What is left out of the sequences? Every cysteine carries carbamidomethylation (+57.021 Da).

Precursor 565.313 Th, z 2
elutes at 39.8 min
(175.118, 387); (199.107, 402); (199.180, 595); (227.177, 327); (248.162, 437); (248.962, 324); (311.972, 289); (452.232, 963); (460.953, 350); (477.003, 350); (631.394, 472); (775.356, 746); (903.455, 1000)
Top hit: ILKEELNDR
Certainty: highly likely
Elemental formula: C48H84N14O17 | Calculated mass: 1128.6139 Da | Intensity explained: 60% | Bonds covered: 3 of 8 | Species: Aquifex aeolicus | Order taken from the database: E4-D8
Labelled peaks:
mz,ion
175.12,y1
199.18,a2
227.18,b2
452.23,y7 2+
775.36,y6
903.46,y7

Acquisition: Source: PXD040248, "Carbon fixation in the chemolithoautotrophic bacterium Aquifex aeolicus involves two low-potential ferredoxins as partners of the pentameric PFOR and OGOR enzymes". Biological source: Aquifex aeolicus. Recorded for this sample: strain: VF5; material: cells; medium: SME mineral medium with H2/CO2 and thiosulfate; time: late exponential phase; extract: soluble fraction. Protease used: trypsin. MS/MS on Q Exactive, fragmentation by HCD.